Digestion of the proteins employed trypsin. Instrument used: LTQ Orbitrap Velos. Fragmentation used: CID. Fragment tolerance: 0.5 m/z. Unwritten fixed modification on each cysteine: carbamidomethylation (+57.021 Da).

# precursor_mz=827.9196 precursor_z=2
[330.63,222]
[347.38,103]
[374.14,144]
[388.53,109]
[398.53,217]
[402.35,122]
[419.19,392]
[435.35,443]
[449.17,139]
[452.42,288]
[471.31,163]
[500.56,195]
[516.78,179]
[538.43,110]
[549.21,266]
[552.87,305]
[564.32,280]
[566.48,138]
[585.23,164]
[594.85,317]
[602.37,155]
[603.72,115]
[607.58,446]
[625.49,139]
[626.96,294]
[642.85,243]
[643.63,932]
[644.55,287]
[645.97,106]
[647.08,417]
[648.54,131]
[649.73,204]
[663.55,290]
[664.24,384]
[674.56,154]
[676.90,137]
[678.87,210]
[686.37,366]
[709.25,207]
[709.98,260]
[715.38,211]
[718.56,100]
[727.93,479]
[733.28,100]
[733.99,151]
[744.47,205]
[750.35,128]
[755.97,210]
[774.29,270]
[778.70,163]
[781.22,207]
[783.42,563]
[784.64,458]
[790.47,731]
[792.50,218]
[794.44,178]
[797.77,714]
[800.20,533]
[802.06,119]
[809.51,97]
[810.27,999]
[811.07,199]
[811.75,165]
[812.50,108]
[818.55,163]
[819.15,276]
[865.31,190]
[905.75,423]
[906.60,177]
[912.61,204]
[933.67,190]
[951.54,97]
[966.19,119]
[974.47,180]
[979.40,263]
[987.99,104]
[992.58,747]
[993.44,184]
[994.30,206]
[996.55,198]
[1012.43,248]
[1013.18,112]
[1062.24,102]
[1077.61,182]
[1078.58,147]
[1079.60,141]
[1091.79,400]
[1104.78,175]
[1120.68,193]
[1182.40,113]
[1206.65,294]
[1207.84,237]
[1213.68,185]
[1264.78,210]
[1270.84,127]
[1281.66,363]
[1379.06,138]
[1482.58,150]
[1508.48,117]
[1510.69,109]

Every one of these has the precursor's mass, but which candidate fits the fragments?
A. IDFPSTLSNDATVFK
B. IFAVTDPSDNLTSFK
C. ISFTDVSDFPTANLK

C, i.e. ISFTDVSDFPTANLK. Matched ions (b and y): 5 for A, 5 for B and 17 for C.

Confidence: confident
Fragment matches: 643.63 y6; 992.58 y9; 790.47 y7; 727.93 y13^2; 905.75 y8; 1091.79 y10; 1281.66 b12; 1206.65 y11; 663.55 b6; 644.55 y6 13C; 564.32 b5; 819.15 precursor-H2O^2; 1012.43 b9; 1207.84 y11 13C; 993.44 y9 13C; 906.60 y8 13C; 625.49 y6-H2O; 750.35 b7